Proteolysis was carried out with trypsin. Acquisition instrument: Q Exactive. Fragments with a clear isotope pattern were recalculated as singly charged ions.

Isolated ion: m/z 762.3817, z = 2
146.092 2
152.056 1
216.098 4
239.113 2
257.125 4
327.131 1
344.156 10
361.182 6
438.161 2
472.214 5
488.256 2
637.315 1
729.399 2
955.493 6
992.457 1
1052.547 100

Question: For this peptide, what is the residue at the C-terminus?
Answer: The residue is arginine (R).

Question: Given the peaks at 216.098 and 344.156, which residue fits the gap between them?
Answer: The observed gap, 128.058, agrees with the residue mass of glutamine (Q), 128.059.

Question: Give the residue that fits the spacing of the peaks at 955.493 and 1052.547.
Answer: The peaks are 97.054 apart, matching proline (P) with residue mass 97.053.

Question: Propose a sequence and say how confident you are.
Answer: TNQQPPELQAQNR (confidence 99%)

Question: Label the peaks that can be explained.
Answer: 488.256 is y4+ | 729.399 is y6+ | 955.493 is y8+ | 1052.547 is y9+ | 216.098 is b2+ | 344.156 is b3+ | 472.214 is b4+ | 327.131 is b3-NH3+ | 257.125 is internal QQ